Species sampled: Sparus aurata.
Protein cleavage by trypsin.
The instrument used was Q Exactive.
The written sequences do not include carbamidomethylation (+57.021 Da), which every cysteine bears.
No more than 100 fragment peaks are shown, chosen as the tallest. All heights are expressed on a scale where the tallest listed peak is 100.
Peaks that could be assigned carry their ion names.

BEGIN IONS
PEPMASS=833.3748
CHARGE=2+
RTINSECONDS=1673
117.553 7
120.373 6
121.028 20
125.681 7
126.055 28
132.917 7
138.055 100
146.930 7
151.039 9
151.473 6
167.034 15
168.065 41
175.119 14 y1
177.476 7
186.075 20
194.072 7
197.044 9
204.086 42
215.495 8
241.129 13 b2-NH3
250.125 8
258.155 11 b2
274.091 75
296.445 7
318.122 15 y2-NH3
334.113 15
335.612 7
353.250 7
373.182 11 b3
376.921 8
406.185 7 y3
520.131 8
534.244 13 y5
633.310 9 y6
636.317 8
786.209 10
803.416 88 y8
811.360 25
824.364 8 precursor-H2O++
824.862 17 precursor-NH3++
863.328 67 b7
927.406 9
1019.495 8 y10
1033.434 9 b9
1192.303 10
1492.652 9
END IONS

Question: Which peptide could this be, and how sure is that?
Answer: TRDCNTDGLVGAACR (99%)

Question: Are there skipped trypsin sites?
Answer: 1 in total, after R2.

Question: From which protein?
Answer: Complement component C9 (c9, A0A671XHX8), residues 567 to 581.